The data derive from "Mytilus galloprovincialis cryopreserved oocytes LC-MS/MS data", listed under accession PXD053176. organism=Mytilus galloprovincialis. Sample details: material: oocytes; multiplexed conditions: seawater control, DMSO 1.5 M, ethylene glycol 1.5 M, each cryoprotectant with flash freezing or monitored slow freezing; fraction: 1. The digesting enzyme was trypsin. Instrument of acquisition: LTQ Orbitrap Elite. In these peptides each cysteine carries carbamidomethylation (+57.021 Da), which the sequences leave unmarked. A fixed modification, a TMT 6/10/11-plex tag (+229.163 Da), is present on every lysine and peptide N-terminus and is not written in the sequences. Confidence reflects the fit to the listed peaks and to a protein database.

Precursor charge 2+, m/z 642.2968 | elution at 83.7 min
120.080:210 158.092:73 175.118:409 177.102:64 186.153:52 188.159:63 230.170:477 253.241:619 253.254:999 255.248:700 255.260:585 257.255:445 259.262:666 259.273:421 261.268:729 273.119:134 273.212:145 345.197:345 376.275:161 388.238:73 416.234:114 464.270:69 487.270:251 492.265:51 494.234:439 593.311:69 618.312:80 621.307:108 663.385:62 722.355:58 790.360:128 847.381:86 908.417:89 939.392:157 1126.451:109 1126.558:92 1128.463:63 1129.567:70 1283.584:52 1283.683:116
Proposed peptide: DAAMGN(deam)GFDR
Certainty: 99%
Mods: deamidation on N6; Precursor mass error: -1.9 ppm; Explained intensity: 31%; Cleavages seen: 7 of 9; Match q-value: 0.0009; Source protein: Carnitine O-palmitoyltransferase 2 (MGAL_10B052332, A0A8B6EIF1); Protein positions: 557-566; Order taken from the database: G5-N6, F8-D9
Peak labels:
| m/z | ion |
|---|---|
| 120.080 | imm. F |
| 158.092 | y1-NH3 |
| 175.118 | y1 |
| 230.170 | tag ion |
| 273.119 | y2-NH3 |
| 345.197 | b1 |
| 388.238 | a2 |
| 416.234 | b2 |
| 487.270 | b3 |
| 494.234 | y4 |
| 618.312 | b4 |
| 790.360 | b6 |
| 847.381 | b7 |
| 939.392 | y9 |
| 1283.584 | prec |